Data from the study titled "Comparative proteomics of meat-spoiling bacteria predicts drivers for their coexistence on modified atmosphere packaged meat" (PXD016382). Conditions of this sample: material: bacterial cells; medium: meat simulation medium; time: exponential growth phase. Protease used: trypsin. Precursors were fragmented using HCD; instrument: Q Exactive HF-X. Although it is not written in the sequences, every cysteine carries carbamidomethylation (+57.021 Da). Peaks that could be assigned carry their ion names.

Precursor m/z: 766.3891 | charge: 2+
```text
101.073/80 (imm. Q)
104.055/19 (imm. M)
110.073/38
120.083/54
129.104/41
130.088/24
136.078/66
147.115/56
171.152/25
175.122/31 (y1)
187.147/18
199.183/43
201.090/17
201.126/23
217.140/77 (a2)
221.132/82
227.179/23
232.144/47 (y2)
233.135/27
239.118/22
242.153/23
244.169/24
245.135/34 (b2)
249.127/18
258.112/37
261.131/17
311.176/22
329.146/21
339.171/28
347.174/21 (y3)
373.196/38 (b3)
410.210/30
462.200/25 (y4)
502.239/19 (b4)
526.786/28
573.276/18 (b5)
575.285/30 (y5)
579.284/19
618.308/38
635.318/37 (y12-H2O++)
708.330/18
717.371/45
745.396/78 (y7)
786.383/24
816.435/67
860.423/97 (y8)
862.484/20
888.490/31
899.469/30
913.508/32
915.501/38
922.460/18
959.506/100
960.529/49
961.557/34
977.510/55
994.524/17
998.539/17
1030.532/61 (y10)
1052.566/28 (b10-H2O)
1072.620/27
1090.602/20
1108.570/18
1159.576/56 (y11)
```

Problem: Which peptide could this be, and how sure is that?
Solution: MLQEAVDGLIDN[+0.9840]GR (0.99)

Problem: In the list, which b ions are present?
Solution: b2, b3, b4 and b5.